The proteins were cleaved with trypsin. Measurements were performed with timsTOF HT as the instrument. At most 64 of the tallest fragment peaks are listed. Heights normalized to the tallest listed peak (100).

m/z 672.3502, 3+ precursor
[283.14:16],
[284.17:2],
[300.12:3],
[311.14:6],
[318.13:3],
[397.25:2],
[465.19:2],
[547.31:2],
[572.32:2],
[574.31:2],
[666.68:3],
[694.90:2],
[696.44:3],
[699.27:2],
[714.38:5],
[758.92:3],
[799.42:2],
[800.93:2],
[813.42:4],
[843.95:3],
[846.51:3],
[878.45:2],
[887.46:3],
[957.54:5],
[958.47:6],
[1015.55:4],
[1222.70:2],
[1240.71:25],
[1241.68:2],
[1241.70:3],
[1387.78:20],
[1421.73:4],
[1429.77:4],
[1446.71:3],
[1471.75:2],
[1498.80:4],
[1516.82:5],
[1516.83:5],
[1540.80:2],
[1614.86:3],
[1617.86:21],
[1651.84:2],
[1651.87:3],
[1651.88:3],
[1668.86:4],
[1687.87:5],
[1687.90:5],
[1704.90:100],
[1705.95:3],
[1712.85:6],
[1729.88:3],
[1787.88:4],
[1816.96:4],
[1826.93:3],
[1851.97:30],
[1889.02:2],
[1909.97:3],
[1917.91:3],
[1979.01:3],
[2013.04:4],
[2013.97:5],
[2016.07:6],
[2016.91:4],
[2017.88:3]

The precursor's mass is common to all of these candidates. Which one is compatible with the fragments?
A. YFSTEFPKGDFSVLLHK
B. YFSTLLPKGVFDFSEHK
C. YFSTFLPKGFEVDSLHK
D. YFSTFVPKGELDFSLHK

A
Matched b and y ion counts: 13 for A, 7 for B, 8 for C and 8 for D.

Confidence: confident, 99%
Fragment assignments: 284.17 y2 | 397.25 y3 | 696.44 y6 | 1015.55 y9 | 572.32 y10^2 | 1240.71 y11 | 1387.78 y12 | 1516.82 y13 | 758.92 y13^2 | 1617.86 y14 | 1704.90 y15 | 1851.97 y16 | 311.14 b2 | 1222.70 y11-18 | 1498.80 y13-18 | 800.93 y14-17^2 | 1687.87 y15-17 | 843.95 y15-18^2 | 283.14 a2 | 666.68 precursor-17^3